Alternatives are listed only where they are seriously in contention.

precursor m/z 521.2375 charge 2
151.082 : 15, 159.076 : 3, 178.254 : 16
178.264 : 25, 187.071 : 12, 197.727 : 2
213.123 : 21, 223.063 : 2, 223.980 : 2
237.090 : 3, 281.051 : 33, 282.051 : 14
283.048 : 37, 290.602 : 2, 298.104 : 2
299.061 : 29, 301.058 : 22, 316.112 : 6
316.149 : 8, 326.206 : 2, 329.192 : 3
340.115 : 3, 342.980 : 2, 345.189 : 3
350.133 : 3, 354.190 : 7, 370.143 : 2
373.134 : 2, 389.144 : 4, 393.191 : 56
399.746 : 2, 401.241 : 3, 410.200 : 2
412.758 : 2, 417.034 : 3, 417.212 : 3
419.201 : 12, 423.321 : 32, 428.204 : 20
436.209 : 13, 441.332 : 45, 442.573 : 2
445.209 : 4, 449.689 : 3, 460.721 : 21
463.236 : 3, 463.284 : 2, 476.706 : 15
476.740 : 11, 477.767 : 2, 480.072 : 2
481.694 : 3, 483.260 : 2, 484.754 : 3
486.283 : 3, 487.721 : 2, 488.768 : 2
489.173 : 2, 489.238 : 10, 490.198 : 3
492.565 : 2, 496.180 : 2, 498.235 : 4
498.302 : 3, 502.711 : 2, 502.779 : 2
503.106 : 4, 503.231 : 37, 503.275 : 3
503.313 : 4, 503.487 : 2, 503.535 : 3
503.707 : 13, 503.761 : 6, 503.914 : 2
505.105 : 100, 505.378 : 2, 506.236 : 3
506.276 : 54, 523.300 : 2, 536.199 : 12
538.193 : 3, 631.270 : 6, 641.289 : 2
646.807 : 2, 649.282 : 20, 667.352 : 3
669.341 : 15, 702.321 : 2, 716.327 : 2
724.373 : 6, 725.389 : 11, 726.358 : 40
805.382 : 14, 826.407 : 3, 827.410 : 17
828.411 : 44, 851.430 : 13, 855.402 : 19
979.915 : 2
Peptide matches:
1. GEEGYIRM[Oxidation]A (confident)
Modified residues: oxidation on M8
Error: +0.7 ppm
Matched intensity: 30%
Bonds covered: 6 of 8
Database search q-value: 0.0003
Protein match: Cathepsin S (CTSS, P25774)
Organism: Homo sapiens
Precursor neutral mass: 1040.460 Da
Peak assignments:
* 393.191 = y3
* 506.276 = y4
* 726.358 = y6
* 649.282 = b6
* 428.204 = y7 2+
* 855.402 = y7
* 669.341 = y5
* 805.382 = b7
* 536.199 = b5
* 187.071 = b2
* 419.201 = y7-H2O 2+
* 489.238 = precursor-CH4SO 2+
* 316.112 = b3
* 631.270 = b6-H2O
* 237.090 = y2
* 329.192 = y3-CH4SO
* 159.076 = a2
* 350.133 = int. EGY
* 373.134 = b4
* 298.104 = b3-H2O

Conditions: Origin (species): Homo sapiens. Recorded for this sample: material: brain tumor tissue; clinical group: medulloblastoma; extract: HLA class I immunoprecipitation (W6/32). The analysis was done without digesting the sample with a protease. MS2 spectra: CID, acquired on Orbitrap Fusion Lumos.